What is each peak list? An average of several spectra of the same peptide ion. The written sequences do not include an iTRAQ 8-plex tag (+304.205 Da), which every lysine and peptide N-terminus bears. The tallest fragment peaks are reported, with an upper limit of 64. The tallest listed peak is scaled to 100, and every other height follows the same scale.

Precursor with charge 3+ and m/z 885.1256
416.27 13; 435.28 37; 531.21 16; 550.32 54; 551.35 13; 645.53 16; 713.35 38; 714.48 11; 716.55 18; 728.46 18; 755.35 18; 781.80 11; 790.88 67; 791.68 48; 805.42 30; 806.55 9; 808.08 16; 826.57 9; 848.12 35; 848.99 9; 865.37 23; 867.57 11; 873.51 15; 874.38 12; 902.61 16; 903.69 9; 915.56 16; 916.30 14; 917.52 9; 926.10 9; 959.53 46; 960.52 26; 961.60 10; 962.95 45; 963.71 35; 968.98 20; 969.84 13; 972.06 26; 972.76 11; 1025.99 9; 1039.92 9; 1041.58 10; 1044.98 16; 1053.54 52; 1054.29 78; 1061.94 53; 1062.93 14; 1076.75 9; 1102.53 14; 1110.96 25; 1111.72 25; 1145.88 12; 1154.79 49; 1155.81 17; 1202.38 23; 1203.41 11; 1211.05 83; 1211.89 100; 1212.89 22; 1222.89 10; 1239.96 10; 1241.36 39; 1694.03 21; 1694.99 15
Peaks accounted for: 416.27 is y4, 531.21 is y5, 902.61 is y9, 959.53 is y10, 968.98 is y19^2+, 848.12 is b13^2+, 1061.94 is b18^2+, 1154.79 is b20^2+, 1211.89 is b21^2+, 867.57 is b14-H2O^2+, 903.69 is y9 13C, 960.52 is y10 13C
Likeliest peptide: VQ[Deamidated]LAETYLSQ[Deamidated]AALGDANADAIGR, probability 70% or VQLAETYLSQ[Deamidated]AALGDAN[Deamidated]ADAIGR, probability 20%

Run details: The analysed material came from Arabidopsis thaliana. Frag. method: CID. Expect fragment mass errors of up to 0.5 m/z.